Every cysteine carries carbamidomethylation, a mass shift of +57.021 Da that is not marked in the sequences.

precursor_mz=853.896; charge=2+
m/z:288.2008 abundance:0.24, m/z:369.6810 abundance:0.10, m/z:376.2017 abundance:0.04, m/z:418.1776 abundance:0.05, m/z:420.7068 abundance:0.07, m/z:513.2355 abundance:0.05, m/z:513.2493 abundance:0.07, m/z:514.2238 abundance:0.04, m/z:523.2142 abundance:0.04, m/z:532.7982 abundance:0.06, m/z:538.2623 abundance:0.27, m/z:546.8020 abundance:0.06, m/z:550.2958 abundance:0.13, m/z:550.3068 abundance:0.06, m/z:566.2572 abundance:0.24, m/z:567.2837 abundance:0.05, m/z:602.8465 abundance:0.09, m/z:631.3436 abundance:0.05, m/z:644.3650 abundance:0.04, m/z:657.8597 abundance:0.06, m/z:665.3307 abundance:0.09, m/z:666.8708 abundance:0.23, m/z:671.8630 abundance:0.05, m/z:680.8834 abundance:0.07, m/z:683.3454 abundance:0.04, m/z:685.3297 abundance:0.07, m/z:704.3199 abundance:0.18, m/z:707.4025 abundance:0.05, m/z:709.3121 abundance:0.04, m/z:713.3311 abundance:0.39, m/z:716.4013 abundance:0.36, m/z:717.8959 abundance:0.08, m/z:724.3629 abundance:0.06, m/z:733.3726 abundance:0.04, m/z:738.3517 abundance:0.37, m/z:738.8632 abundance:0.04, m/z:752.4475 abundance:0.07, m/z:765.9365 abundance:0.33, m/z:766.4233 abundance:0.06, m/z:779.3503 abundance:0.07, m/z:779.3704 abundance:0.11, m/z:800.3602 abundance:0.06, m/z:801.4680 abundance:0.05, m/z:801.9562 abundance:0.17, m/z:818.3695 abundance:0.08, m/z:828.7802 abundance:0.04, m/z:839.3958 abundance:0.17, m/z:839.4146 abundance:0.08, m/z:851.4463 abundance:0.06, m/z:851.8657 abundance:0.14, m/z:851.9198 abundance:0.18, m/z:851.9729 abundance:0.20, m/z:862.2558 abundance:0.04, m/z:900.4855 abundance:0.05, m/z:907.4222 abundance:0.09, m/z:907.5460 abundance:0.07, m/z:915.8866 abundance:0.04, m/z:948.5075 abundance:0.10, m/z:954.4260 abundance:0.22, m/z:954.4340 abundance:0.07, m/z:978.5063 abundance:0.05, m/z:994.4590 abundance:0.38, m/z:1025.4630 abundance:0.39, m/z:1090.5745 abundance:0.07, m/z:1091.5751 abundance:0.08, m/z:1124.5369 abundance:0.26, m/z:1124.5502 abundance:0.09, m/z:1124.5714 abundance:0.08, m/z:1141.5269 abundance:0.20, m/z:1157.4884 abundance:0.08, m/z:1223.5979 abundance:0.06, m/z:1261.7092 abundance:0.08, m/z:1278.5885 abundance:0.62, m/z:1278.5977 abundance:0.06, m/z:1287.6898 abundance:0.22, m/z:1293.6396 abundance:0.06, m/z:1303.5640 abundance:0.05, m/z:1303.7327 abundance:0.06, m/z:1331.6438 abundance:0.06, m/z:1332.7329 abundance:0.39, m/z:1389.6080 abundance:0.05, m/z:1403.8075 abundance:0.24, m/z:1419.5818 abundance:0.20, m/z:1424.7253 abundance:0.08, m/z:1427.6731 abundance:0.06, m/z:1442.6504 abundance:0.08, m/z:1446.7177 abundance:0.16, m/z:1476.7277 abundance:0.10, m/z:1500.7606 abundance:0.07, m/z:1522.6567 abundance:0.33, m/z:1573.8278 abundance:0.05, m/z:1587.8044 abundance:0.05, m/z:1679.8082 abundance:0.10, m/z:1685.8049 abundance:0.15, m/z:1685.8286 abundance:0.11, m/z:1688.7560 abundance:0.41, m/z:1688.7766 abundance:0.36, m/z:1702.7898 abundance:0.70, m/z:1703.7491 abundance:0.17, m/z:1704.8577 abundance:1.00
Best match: ALDEHFSQNDFDLR
ID confidence: 99%
Modifications: none
Chemical formula: C74H107N21O26
Calculated mass: 1705.7696 Da
Matched intensity: 27%
Bond coverage: 11 of 13
Protein match: Glucose-6-phosphate isomerase (pgi, A0A3M7TDS9)
Protein positions: 15-28
Taxon: Chryseobacterium nematophagum
Neutral mass: 1705.777 Da
Peak identities: 288.2008 [y2], 550.2958 [y4], 665.3307 [y5], 779.3704 [y6], 907.4222 [y7], 994.4590 [y8], 1141.5269 [y9], 1278.5885 [y10], 704.3199 [y11^2], 1522.6567 [y12], 818.3695 [y13^2], 566.2572 [b5], 713.3311 [b6], 800.3602 [b7], 1157.4884 [b10], 1419.5818 [b12], 1389.6080 [y11-H2O], 538.2623 [a5], 685.3297 [a6]

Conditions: Sampled organism(s): Chryseobacterium nematophagum. Experimental condition: material: culture supernatant (secreted proteins); time: overnight culture; extract: TCA precipitation. Enzymatic digestion was performed using trypsin. Mass spectrometer used: timsTOF HT.